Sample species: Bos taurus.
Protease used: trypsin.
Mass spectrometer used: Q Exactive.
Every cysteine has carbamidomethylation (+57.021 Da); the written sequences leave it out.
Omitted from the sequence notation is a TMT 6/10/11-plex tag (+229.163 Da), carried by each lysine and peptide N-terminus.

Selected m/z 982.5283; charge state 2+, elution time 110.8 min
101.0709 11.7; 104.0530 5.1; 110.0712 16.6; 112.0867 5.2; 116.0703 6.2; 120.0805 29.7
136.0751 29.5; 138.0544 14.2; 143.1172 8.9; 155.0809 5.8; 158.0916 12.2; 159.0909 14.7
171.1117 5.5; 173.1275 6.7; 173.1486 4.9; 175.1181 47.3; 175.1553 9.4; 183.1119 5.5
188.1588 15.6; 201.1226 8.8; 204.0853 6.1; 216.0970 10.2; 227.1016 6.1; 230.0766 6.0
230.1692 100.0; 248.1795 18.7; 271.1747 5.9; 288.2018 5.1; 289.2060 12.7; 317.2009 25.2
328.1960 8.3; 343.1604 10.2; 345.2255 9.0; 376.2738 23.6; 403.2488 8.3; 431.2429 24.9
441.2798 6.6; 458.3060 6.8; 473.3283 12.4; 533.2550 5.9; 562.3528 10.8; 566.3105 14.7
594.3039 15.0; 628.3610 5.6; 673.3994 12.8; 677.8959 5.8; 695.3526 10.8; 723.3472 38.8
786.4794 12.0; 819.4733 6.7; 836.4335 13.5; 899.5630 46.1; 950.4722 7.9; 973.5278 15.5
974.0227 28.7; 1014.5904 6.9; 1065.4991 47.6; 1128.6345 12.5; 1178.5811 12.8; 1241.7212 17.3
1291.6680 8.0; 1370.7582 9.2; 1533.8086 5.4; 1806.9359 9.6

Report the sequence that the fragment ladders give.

Precursor neutral mass is 1963.042 Da (m/z 982.5283, charge state 2+).

Stepping through the y ions from the C-terminus, beginning from water plus a proton (19.018):
y1 175.1181: +156.1003 = R
y2 288.2018: +113.0837 = L/I
y3 345.2255: +57.0237 = G
y4 458.3060: +113.0805 = L/I
y6 673.3994: +215.0934 = a gap that fits N + T, or Q + S (order open)
y7 786.4794: +113.0800 = L/I
y8 899.5630: +113.0836 = L/I
y9 1014.5904: +115.0274 = D
y10 1128.6345: +114.0441 = N
y11 1241.7212: +113.0867 = L/I
y12 1370.7582: +129.0370 = E
y13 1533.8086: +163.0504 = Y
Remaining mass between the last y ion and MH+: 430.24 = a gap that fits N + S, after taking off the terminal +229.16 (order open)

Starting from a proton (1.007), the b series reads from the N-terminus:
b1 317.2009: +316.1936 = S with the terminal +229.16
b2 431.2429: +114.0420 = N
b3 594.3039: +163.0610 = Y
b4 723.3472: +129.0433 = E
b5 836.4335: +113.0863 = L/I
b6 950.4722: +114.0387 = N
b7 1065.4991: +115.0269 = D
b8 1178.5811: +113.0820 = L/I
b9 1291.6680: +113.0869 = L/I

From these steps alone: SNYELNDLL{215.0934}LGLR. L is written for L/I.

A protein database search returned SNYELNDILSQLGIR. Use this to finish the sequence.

215.0934: SQ, 215.091 by calculation
Its calculated mass is 1963.058 Da, and the precursor gives 1963.042.

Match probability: 0.90
Marked peaks: 101.0709 = imm(Q) | 112.0867 = imm(R-NH3) | 136.0751 = imm(Y) | 143.1172 = int. LG-CO | 158.0916 = y1-NH3 | 171.1117 = int. LG | 173.1275 = int. LS-CO | 175.1181 = y1 | 183.1119 = int. LS-H2O | 201.1226 = int. LS | 216.0970 = int. SQ | 230.0766 = int. ND | 230.1692 = tag ion | 271.1747 = y2-NH3 | 288.2018 = y2 | 289.2060 = a1 | 317.2009 = b1 | 328.1960 = y3-NH3 | 343.1604 = int. LND | 345.2255 = y3 | 403.2488 = a2 | 431.2429 = b2 | 441.2798 = y4-NH3 | 458.3060 = y4 | 566.3105 = a3 | 594.3039 = b3 | 673.3994 = y6 | 695.3526 = a4 | 723.3472 = b4 | 786.4794 = y7 | 836.4335 = b5 | 899.5630 = y8 | 950.4722 = b6 | 973.5278 = prec-H2O^2+ | 974.0227 = prec-NH3^2+ | 1014.5904 = y9 | 1065.4991 = b7 | 1128.6345 = y10 | 1178.5811 = b8 | 1241.7212 = y11 | 1291.6680 = b9 | 1370.7582 = y12 | 1533.8086 = y13